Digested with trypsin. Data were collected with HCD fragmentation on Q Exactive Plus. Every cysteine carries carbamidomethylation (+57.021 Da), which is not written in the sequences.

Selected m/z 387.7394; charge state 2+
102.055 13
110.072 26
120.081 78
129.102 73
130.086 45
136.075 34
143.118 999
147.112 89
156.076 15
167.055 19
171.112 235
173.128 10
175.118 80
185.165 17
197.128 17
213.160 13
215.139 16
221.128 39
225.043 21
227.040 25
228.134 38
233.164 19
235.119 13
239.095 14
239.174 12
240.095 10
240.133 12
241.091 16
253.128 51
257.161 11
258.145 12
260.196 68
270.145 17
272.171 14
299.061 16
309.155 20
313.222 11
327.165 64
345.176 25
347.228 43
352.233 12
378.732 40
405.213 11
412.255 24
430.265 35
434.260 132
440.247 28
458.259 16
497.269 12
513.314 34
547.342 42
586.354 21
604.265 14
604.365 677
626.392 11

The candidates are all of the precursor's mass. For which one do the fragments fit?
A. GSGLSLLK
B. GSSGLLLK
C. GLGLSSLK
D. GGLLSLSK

Choice C (GLGLSSLK).

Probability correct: 0.99
Peak labels:
- 129.10: y1-H2O
- 130.09: y1-NH3
- 143.12: a2
- 147.11: y1
- 171.11: b2
- 228.13: b3
- 240.13: internal-GLS-H2O
- 258.15: internal-GLS
- 260.20: y2
- 345.18: internal-GLSS
- 347.23: y3
- 378.73: parent-H2O(2+)
- 434.26: y4
- 497.27: b6-H2O
- 547.34: y5
- 586.35: y6-H2O
- 604.37: y6